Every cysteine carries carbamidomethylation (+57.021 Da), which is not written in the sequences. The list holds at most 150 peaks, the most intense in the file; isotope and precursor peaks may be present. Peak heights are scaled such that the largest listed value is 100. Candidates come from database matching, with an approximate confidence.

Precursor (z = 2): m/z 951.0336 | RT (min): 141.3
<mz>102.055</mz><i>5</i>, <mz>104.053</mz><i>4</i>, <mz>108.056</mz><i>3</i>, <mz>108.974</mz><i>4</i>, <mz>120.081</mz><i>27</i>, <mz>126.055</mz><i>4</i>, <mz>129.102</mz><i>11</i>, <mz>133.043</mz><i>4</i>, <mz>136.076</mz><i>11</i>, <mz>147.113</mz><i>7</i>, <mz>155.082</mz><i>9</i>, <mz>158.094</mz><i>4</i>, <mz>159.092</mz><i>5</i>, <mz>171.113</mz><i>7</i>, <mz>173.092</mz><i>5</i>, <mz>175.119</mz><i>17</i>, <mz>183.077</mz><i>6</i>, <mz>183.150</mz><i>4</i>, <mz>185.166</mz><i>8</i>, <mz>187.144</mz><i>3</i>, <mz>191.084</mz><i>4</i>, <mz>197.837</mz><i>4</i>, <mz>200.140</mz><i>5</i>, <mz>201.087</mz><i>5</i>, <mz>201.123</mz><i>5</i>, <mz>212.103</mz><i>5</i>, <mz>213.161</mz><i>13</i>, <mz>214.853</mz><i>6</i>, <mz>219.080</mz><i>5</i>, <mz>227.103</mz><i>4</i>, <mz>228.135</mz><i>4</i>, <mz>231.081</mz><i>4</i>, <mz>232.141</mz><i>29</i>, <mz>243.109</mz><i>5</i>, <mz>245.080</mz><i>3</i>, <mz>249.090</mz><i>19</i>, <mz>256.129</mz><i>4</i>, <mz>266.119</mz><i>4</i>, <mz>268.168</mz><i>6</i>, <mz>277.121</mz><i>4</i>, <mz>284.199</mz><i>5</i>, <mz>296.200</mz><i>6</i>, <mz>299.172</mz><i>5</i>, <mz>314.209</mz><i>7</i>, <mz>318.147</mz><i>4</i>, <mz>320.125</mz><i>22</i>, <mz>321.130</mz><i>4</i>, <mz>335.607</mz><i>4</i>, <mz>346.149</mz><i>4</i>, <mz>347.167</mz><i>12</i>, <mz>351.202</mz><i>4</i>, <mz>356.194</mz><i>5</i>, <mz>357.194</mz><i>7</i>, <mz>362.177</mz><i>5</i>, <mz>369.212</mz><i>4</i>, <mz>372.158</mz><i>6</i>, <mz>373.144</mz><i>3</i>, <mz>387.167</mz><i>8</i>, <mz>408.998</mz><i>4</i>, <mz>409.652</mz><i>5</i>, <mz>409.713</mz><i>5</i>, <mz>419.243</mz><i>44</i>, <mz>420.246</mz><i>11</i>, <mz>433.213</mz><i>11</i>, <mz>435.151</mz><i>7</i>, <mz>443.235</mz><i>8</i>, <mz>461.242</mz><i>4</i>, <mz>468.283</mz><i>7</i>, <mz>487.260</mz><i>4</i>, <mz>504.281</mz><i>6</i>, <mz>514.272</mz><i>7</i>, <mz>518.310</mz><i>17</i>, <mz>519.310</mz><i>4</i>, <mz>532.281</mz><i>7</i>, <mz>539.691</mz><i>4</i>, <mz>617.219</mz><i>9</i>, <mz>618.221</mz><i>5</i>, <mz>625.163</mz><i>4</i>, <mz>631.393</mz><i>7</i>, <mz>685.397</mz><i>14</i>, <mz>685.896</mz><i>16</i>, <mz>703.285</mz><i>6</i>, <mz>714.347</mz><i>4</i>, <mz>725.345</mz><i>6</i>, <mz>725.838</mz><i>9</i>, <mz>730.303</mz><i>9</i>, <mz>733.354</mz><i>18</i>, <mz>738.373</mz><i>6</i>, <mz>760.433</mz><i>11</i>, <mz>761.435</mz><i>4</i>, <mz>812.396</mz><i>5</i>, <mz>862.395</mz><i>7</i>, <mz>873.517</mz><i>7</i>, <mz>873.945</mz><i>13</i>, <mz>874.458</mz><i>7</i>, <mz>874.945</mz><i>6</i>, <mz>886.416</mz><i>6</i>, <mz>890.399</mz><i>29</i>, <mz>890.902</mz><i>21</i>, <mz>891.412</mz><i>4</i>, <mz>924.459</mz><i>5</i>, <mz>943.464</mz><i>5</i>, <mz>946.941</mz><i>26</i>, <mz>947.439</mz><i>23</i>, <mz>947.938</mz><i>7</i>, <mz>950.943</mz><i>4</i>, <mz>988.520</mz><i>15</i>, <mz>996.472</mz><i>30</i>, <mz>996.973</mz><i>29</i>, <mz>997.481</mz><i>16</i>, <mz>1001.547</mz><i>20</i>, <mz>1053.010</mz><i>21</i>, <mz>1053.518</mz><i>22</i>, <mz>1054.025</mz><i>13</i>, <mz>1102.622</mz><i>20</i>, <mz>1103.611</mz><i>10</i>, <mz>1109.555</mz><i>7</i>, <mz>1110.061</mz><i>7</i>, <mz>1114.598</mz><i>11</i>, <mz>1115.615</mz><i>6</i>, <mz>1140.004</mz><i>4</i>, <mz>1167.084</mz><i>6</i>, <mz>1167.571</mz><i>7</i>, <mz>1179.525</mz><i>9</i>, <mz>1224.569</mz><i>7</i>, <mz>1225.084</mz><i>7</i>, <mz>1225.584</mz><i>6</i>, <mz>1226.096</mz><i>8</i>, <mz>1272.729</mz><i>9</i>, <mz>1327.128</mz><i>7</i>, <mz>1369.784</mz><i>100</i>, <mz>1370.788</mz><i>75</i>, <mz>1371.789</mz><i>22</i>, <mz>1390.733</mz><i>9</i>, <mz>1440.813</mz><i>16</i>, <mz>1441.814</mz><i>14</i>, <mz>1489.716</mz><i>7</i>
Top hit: VLTM[+15.9949]APGLTQLEIVPFR [confident]
Mods: oxidation on M4 | Matched intensity: 40% | Cleavages seen: 12 of 16 | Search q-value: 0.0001 | Protein match: Uncharacterized protein (DPMN_027140, A0A9D4LU75) | Position in protein: 528-544
Fragment matches: y1 = 175.12, y3 = 419.24, y4 = 518.31, y5 = 631.39, y6 = 760.43, y7 = 873.52, y9 = 1102.62, y11 = 1272.73, y12 = 1369.78, y12++ = 685.40, y13 = 1440.81, b2 = 213.16, b3 = 314.21, b4 = 461.24, b5 = 532.28, y1-NH3 = 158.09, b3-H2O = 296.20, b4-H2O = 443.24, b5-CH4SO = 468.28, b5-H2O = 514.27, a2 = 185.17, PGL internal = 268.17, TM[+15.9949]A internal = 320.13, LTM[+15.9949] internal = 362.18, PGLT internal = 369.21, LTM[+15.9949]A internal = 433.21, imm E = 102.06, imm M = 104.05, imm F = 120.08, TM[+15.9949]A internal isotope = 321.13, y3 isotope = 420.25, y4 isotope = 519.31, y12++ isotope = 685.90, y6 isotope = 761.44, y12 isotope = 1370.79, y12 2nd isotope = 1371.79, y13 isotope = 1441.81

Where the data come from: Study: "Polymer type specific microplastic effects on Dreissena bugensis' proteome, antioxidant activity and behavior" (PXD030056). The sample originates from Dreissena rostriformis bugensis. The sample: material: digestive gland. Proteins were proteolysed with trypsin. The measurements were made on Q Exactive HF-X.